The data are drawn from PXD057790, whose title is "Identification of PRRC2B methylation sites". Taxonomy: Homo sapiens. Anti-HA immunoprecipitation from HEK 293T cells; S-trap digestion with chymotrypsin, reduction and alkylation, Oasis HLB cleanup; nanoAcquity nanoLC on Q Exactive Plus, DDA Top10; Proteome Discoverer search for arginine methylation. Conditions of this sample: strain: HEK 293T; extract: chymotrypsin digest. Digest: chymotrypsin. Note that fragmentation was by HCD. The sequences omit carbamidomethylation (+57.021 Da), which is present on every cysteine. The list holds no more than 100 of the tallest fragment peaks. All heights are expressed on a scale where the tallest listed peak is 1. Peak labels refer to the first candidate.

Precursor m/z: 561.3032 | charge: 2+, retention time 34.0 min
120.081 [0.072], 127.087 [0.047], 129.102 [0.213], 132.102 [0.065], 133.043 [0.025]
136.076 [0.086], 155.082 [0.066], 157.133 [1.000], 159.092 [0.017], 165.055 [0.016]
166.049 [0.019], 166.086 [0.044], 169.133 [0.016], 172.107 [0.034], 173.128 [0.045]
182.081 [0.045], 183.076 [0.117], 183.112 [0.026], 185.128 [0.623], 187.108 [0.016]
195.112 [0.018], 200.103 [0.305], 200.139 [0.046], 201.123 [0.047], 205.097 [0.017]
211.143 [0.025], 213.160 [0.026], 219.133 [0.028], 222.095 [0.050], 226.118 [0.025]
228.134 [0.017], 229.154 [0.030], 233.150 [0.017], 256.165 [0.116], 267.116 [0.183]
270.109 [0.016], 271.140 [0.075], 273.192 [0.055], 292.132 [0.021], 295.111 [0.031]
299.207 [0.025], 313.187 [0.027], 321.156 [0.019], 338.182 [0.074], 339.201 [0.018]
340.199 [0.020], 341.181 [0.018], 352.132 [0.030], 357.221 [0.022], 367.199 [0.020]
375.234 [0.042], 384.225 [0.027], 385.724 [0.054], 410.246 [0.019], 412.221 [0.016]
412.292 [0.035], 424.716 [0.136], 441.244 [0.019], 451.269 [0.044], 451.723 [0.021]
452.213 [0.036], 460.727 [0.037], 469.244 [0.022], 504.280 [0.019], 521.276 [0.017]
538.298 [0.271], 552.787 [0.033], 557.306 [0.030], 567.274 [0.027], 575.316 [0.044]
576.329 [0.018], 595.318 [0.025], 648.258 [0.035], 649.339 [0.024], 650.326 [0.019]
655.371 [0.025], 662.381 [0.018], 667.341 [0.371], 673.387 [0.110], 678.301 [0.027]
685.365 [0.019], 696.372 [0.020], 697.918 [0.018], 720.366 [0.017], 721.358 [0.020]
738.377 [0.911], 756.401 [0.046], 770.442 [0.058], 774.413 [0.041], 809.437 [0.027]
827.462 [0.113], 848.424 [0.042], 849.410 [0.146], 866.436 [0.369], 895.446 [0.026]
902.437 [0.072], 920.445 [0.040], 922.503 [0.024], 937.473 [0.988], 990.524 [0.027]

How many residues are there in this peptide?
Residues: 10.

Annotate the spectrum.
{"182.081": "y1", "338.182": "y2", "451.269": "y3", "538.298": "y4", "667.341": "y5", "738.377": "y6", "866.436": "y7", "937.473": "y8", "469.244": "y8(2+)", "185.128": "b2", "256.165": "b3", "384.225": "b4", "321.156": "y2-17", "521.276": "y4-17", "720.366": "y6-18", "721.358": "y6-17", "848.424": "y7-18", "849.410": "y7-17", "424.716": "y7-18(2+)", "920.445": "y8-17", "460.727": "y8-17(2+)", "367.199": "b4-17", "567.274": "b6-17", "922.503": "b9-18", "157.133": "a2", "552.787": "precursor-17(2+)", "172.107": "int AQ-28", "173.128": "int SL-28", "183.112": "int SL-18", "200.103": "int AQ", "201.123": "int SL", "271.140": "int AQA", "313.187": "int IAQ", "357.221": "int SLR", "136.076": "imm(Y)"}

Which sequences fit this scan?
1. AIAQAESLRY (prob. 0.99)

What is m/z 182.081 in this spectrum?
The ion at m/z 182.081 is y1, corresponding to the last residue (Y), charge 1+.

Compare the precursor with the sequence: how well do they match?
The m/z calculates to 561.3011, so the error is +3.7 ppm.